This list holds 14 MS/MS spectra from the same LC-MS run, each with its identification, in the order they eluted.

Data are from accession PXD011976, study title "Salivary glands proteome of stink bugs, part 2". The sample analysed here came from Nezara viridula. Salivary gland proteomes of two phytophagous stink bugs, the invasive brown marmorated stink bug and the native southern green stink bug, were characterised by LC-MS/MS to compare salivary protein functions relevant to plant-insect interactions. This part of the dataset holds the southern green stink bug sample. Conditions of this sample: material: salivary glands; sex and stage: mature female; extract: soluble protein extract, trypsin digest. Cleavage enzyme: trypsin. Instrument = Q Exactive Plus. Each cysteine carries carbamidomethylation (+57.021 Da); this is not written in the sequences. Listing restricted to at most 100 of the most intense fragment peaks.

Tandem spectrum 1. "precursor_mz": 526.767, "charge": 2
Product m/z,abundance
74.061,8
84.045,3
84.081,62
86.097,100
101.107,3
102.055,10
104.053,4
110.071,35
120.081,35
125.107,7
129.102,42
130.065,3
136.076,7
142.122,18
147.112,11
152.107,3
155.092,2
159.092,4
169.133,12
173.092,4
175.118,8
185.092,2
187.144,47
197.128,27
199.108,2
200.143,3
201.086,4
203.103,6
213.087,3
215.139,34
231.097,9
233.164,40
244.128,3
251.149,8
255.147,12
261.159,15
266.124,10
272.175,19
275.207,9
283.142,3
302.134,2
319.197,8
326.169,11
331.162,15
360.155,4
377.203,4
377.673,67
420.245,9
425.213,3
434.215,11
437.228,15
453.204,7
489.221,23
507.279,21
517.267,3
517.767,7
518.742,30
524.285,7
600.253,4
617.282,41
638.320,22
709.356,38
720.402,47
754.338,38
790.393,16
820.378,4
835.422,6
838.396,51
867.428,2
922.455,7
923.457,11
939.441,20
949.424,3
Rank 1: LTEAMSTTAK
Certainty: 99%
Matched peaks: 147.112 y1, 319.197 y3, 420.245 y4, 507.279 y5, 638.320 y6, 709.356 y7, 838.396 y8, 939.441 y9, 215.139 b2, 129.102 y1-H2O, 820.378 y8-H2O, 197.128 b2-H2O, 326.169 b3-H2O, 187.144 a2, 517.767 precursor-H2O++, 302.134 internal TEA, 74.061 imm. T, 84.045 imm. E-H2O, 84.081 imm. K-NH3, 86.097 imm. L/I, 101.107 imm. K, 102.055 imm. E, 104.053 imm. M

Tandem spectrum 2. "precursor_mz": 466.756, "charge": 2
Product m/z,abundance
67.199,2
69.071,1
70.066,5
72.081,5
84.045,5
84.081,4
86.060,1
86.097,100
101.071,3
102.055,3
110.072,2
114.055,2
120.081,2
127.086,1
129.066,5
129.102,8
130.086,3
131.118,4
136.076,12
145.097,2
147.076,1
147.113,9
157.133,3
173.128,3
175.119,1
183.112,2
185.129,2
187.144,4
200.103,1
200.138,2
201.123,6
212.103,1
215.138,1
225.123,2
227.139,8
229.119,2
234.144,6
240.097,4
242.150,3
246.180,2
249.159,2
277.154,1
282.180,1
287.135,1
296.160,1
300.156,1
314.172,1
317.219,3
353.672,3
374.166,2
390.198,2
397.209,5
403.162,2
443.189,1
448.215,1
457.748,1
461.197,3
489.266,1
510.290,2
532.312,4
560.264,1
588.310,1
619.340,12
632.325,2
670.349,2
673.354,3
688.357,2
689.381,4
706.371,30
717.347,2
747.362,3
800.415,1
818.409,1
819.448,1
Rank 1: [+42.0106]-AISSSQAVK
Certainty: 99%
Matched peaks: 147.113 y1, 246.180 y2, 317.219 y3, 532.312 y5, 619.340 y6, 706.371 y7, 819.448 y8, 114.055 b1, 227.139 b2, 314.172 b3, 129.102 y1-H2O, 130.086 y1-NH3, 688.357 y7-H2O, 296.160 b3-H2O, 86.060 a1, 457.748 precursor-H2O++, 173.128 internal IS-CO, 183.112 internal IS-H2O, 200.103 internal QA, 201.123 internal IS, 287.135 internal SQA, 374.166 internal SSQA, 72.081 imm. V, 84.045 imm. Q-NH3, 84.081 imm. K-NH3, 86.097 imm. L/I, 101.071 imm. Q

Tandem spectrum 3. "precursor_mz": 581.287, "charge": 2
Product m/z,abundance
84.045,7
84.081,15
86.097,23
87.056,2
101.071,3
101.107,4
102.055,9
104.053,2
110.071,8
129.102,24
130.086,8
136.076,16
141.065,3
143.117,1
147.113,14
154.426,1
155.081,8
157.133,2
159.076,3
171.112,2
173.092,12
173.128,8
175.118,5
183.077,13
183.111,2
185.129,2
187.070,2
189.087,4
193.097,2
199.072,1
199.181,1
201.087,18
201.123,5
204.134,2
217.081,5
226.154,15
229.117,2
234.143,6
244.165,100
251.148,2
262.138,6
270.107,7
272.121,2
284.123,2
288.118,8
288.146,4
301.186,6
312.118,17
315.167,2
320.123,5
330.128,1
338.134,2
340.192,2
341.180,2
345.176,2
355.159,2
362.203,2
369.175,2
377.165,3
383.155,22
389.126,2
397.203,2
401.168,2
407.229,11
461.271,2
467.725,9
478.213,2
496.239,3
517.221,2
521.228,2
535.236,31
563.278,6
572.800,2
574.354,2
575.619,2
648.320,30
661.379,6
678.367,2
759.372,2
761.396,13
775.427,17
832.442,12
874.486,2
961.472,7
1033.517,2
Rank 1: EAEALLGTDDK
Certainty: 99%
Matched peaks: 147.113 y1, 262.138 y2, 377.165 y3, 478.213 y4, 535.236 y5, 648.320 y6, 761.396 y7, 832.442 y8, 961.472 y9, 201.087 b2, 330.128 b3, 401.168 b4, 129.102 y1-H2O, 130.086 y1-NH3, 517.221 y5-H2O, 183.077 b2-H2O, 312.118 b3-H2O, 383.155 b4-H2O, 496.239 b5-H2O, 102.055 a1, 173.092 a2, 272.121 internal AEA, 389.126 internal GTDD, 84.045 imm. E-H2O, 84.081 imm. K-NH3, 86.097 imm. L/I, 101.107 imm. K
Another precursor seems to contribute: ADTVNSLVQSK, charge 2, m/z 581.31; its peaks: 187.070 b2, 234.143 y2, 288.118 b3, 362.203 y3, 461.271 y4, 574.354 y5, 775.427 y7

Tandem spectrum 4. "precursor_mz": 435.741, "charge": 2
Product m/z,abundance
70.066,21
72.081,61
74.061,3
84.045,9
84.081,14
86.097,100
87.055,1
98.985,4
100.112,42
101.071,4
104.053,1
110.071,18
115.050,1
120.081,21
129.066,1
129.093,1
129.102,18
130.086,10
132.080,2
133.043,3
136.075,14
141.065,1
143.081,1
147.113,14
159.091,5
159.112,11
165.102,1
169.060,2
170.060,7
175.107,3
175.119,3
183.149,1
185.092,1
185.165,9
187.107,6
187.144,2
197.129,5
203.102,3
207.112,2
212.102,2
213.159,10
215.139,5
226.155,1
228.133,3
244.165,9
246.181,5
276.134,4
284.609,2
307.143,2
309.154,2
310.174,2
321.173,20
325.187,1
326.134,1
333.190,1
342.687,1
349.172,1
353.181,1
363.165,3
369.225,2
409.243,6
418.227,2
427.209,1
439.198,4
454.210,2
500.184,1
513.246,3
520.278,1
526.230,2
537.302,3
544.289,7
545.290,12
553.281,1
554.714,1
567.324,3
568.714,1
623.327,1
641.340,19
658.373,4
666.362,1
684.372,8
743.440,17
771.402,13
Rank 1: VSFQYVK
Certainty: 99%
Matched peaks: 147.113 y1, 246.181 y2, 409.243 y3, 537.302 y4, 684.372 y5, 342.687 y5++, 771.402 y6, 187.107 b2, 129.102 y1-H2O, 130.086 y1-NH3, 520.278 y4-NH3, 159.112 a2, 363.165 internal SFQ, 439.198 internal FQY, 526.230 internal SFQY, 72.081 imm. V, 84.045 imm. Q-NH3, 84.081 imm. K-NH3, 101.071 imm. Q, 120.081 imm. F, 136.075 imm. Y
Another precursor seems to contribute: GGLPPNWK, charge 2, m/z 434.74; its peaks: 115.050 b2, 228.133 b3, 325.187 b4, 333.190 y2, 544.289 y4, 641.340 y5

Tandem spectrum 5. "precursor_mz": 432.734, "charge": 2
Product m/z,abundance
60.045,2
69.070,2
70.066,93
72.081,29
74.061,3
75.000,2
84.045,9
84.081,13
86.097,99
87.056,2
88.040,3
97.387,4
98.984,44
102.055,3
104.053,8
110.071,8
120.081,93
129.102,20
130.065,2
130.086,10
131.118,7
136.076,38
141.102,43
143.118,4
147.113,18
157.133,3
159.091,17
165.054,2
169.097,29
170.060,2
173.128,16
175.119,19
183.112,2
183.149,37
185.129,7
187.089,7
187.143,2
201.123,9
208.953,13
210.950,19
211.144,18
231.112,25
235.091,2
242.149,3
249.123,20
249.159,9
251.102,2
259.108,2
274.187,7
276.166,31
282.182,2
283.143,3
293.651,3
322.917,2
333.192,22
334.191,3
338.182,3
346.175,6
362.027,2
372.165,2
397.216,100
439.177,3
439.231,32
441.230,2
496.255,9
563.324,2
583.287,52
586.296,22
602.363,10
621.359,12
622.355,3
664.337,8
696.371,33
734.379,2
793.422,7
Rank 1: APISYWK
Certainty: 99%
Matched peaks: 147.113 y1, 333.192 y2, 496.255 y3, 583.287 y4, 696.371 y5, 793.422 y6, 397.216 y6++, 169.097 b2, 282.182 b3, 129.102 y1-H2O, 130.086 y1-NH3, 283.143 y4-H2O++, 141.102 a2, 173.128 internal IS-CO, 183.112 internal IS-H2O, 183.149 internal PI-CO, 201.123 internal IS, 211.144 internal PI, 251.102 internal SY, 60.045 imm. S, 70.066 imm. P, 84.081 imm. K-NH3, 86.097 imm. L/I, 136.076 imm. Y, 159.091 imm. W

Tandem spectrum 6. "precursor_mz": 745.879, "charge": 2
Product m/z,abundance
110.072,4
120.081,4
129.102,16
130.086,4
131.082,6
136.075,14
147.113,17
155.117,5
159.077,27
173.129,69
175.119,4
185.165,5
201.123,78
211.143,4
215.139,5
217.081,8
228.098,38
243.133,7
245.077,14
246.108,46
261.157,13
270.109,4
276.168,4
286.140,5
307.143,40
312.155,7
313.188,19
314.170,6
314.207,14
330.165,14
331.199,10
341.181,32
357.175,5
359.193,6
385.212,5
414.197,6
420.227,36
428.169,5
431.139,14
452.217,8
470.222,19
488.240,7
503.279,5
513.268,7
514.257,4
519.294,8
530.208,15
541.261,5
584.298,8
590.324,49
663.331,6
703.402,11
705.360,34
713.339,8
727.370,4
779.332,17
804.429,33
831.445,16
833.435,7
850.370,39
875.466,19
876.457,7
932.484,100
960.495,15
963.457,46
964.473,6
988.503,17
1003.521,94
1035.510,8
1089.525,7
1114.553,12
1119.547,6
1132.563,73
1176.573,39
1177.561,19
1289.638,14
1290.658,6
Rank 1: SASIEAGAVDAVICK
Certainty: 99%
Matched peaks: 147.113 y1, 307.143 y2, 420.227 y3, 519.294 y4, 590.324 y5, 705.360 y6, 804.429 y7, 875.466 y8, 932.484 y9, 1003.521 y10, 1132.563 y11, 159.077 b2, 246.108 b3, 359.193 b4, 488.240 b5, 129.102 y1-H2O, 130.086 y1-NH3, 1114.553 y11-H2O, 228.098 b3-H2O, 341.181 b4-H2O, 470.222 b5-H2O, 541.261 b6-H2O, 131.082 a2, 331.199 a4, 173.129 internal SI-CO, 201.123 internal SI, 215.139 internal IE-CO, 243.133 internal IE, 286.140 internal AVD, 312.155 internal SIE-H2O, 314.170 internal IEA, 330.165 internal SIE, 357.175 internal AVDA
Another precursor seems to contribute: DEEGVIACLDDTR, charge 2, m/z 746.83; its peaks: 175.119 y1, 245.077 b2, 276.168 y2, 431.139 b4, 530.208 b5, 779.332 y6, 850.370 y7, 963.457 y8, 1119.547 y10

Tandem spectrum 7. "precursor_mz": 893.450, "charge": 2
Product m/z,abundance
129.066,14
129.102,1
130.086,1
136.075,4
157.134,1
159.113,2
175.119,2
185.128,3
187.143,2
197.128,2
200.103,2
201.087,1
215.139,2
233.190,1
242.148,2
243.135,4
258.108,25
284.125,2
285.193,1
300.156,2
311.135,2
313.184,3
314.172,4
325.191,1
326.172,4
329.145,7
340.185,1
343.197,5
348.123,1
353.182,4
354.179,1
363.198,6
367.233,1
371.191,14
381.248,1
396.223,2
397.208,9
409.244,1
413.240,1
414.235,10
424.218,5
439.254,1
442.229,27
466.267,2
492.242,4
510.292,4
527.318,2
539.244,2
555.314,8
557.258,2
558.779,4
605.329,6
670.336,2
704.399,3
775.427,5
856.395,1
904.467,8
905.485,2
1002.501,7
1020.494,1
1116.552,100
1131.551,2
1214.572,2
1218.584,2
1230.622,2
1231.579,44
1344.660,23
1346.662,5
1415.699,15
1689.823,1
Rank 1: GAELALDPDEAVIESTR
Certainty: 99%
Matched peaks: 175.119 y1, 363.198 y3, 492.242 y4, 605.329 y5, 704.399 y6, 775.427 y7, 904.467 y8, 1116.552 y10, 558.779 y10++, 1231.579 y11, 1344.660 y12, 1415.699 y13, 129.066 b2, 258.108 b3, 371.191 b4, 442.229 b5, 555.314 b6, 670.336 b7, 353.182 b4-H2O, 424.218 b5-H2O, 343.197 a4, 414.235 a5, 527.318 a6, 157.134 internal LA-CO, 185.128 internal LA, 201.087 internal AE, 215.139 internal EL-CO, 243.135 internal EL, 300.156 internal ALD, 314.172 internal AEL, 326.172 internal LDP, 397.208 internal ALDP, 413.240 internal LALD

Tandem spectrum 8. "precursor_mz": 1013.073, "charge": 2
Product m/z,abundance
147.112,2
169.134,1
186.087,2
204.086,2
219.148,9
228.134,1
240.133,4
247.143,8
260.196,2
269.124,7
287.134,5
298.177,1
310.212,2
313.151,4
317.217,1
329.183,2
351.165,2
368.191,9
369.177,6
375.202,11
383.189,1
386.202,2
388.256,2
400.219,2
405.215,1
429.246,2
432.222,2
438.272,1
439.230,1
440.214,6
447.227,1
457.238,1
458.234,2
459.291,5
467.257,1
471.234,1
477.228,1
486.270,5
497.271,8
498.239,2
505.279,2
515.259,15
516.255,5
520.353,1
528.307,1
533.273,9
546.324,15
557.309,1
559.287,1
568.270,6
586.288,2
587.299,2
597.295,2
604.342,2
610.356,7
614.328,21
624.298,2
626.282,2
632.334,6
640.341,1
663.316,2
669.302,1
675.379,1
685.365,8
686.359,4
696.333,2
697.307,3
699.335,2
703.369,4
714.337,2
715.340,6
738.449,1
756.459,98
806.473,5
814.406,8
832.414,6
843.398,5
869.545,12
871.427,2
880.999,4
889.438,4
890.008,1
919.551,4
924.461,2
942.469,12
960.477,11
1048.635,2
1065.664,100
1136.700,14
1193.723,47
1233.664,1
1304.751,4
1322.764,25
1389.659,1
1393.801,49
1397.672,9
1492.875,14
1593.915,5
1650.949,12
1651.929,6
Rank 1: FVQGTVAEGAPVIPISAQLK
Certainty: 99%
Matched peaks: 147.112 y1, 260.196 y2, 388.256 y3, 459.291 y4, 546.324 y5, 756.459 y7, 869.545 y8, 1065.664 y10, 1136.700 y11, 1193.723 y12, 1322.764 y13, 1393.801 y14, 1492.875 y15, 1593.915 y16, 1650.949 y17, 890.008 y18++, 247.143 b2, 375.202 b3, 432.222 b4, 533.273 b5, 632.334 b6, 703.369 b7, 832.414 b8, 889.438 b9, 960.477 b10, 528.307 y5-H2O, 738.449 y7-H2O, 1048.635 y10-NH3, 1304.751 y13-H2O, 880.999 y18-H2O++, 515.259 b5-H2O, 614.328 b6-H2O, 685.365 b7-H2O, 814.406 b8-H2O, 871.427 b9-H2O, 942.469 b10-H2O, 219.148 a2, 505.279 a5, 604.342 a6, 675.379 a7, 186.087 internal QG, 228.134 internal VQ, 269.124 internal QGT-H2O, 287.134 internal QGT, 298.177 internal PIS, 310.212 internal PVI, 329.183 internal GTVA, 386.202 internal VQGT, 400.219 internal ISAQ, 497.271 internal PISAQ, 610.356 internal PISAQL

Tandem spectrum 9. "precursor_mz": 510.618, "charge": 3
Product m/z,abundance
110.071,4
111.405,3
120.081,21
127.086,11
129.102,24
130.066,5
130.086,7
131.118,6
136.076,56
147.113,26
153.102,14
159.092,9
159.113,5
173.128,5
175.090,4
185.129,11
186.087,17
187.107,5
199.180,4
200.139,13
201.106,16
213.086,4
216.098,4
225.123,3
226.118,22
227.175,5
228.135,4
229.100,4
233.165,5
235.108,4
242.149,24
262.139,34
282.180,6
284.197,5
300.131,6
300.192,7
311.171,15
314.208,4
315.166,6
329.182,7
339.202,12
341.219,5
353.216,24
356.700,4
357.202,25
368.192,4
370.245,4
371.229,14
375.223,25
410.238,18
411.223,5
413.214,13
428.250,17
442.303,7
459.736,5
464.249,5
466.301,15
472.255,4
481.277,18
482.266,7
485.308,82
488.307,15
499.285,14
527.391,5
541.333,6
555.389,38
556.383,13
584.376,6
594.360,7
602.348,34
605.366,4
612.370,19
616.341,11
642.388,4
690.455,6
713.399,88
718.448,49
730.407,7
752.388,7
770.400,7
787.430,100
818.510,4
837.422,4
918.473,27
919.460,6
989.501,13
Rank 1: IQSVLAMGQNLIDK
Certainty: 99%
Matched peaks: 147.113 y1, 262.139 y2, 375.223 y3, 488.307 y4, 602.348 y5, 730.407 y6, 787.430 y7, 918.473 y8, 459.736 y8++, 989.501 y9, 242.149 b2, 329.182 b3, 428.250 b4, 541.333 b5, 612.370 b6, 129.102 y1-H2O, 130.086 y1-NH3, 356.700 y6-H2O++, 770.400 y7-NH3, 225.123 b2-NH3, 311.171 b3-H2O, 410.238 b4-H2O, 411.223 b4-NH3, 594.360 b6-H2O, 584.376 a6, 282.180 internal SVL-H2O, 284.197 internal VLA, 300.131 internal GQN, 300.192 internal SVL, 315.166 internal QSV, 341.219 internal NLI, 371.229 internal SVLA, 413.214 internal GQNL
Another precursor seems to contribute: KSIIIYVPMPQLK, charge 3, m/z 510.64; its peaks: 442.303 b4, 485.308 y4, 555.389 b5, 713.399 y6, 718.448 b6

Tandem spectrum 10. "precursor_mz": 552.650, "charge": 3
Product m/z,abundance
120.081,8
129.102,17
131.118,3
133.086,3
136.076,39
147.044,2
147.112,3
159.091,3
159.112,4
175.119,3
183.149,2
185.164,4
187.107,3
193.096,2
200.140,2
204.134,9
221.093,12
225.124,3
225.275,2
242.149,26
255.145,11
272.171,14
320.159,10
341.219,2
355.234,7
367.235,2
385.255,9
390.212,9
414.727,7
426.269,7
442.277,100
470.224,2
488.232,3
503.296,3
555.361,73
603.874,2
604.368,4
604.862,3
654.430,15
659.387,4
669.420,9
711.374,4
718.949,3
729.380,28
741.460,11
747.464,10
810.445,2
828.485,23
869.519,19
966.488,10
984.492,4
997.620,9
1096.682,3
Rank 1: IQLATSDVSSVLGLPR
Certainty: 99%
Matched peaks: 175.119 y1, 272.171 y2, 385.255 y3, 442.277 y4, 555.361 y5, 654.430 y6, 741.460 y7, 828.485 y8, 242.149 b2, 355.234 b3, 426.269 b4, 729.380 b7, 255.145 y2-NH3, 225.124 b2-NH3, 984.492 b10-H2O, 159.112 internal VS-CO, 187.107 internal VS

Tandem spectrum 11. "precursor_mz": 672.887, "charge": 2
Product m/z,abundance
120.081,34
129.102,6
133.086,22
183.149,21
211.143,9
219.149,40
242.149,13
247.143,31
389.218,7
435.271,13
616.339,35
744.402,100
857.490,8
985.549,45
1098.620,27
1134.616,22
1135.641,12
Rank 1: VFLGALPPDFLR
Certainty: 90%
Matched peaks: 435.271 y3, 744.402 y6, 857.490 y7, 985.549 y9, 1098.620 y10, 247.143 b2, 219.149 a2, 183.149 internal LP-CO, 211.143 internal LP, 242.149 internal LGA, 389.218 internal FLGA, 120.081 imm. F

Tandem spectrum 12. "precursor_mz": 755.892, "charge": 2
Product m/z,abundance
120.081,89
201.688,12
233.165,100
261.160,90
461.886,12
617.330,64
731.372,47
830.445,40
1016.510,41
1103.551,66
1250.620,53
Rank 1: LFFSWVNPLMEK
Certainty: 99%
Matched peaks: 617.330 y5, 731.372 y6, 830.445 y7, 1016.510 y8, 1103.551 y9, 1250.620 y10, 261.160 b2, 233.165 a2, 120.081 imm. F

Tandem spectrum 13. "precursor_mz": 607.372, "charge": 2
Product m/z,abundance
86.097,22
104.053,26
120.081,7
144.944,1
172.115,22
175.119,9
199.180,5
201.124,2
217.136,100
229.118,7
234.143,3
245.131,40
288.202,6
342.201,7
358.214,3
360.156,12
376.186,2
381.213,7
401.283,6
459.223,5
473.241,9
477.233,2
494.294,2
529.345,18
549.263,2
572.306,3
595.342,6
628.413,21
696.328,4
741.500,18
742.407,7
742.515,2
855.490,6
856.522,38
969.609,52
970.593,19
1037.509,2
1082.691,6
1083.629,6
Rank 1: MLLDLVQLLR
Certainty: 99%
Matched peaks: 175.119 y1, 288.202 y2, 401.283 y3, 529.345 y4, 628.413 y5, 741.500 y6, 856.522 y7, 969.609 y8, 1082.691 y9, 245.131 b2, 358.214 b3, 473.241 b4, 217.136 a2, 201.124 internal LD-CO, 229.118 internal LD, 342.201 internal LLD, 86.097 imm. L/I, 104.053 imm. M
Another precursor seems to contribute: MLDLFTIFSK, charge 2, m/z 607.83; its peaks: 234.143 y2, 360.156 b3, 381.213 y3, 494.294 y4, 595.342 y5, 742.407 y6, 855.490 y7

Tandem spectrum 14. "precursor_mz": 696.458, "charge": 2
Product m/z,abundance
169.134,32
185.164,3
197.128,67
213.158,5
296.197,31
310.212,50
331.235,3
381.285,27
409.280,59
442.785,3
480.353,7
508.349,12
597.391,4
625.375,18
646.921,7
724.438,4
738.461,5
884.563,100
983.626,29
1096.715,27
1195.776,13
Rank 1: VPVIVPIVMLAIK
Certainty: 99%
Matched peaks: 331.235 y3, 884.563 y8, 442.785 y8++, 983.626 y9, 1096.715 y10, 1195.776 y11, 646.921 y12++, 197.128 b2, 296.197 b3, 409.280 b4, 508.349 b5, 169.134 a2, 381.285 a4, 480.353 a5, 185.164 internal VI-CO, 213.158 internal VI, 310.212 internal PVI, 625.375 internal PIVMLA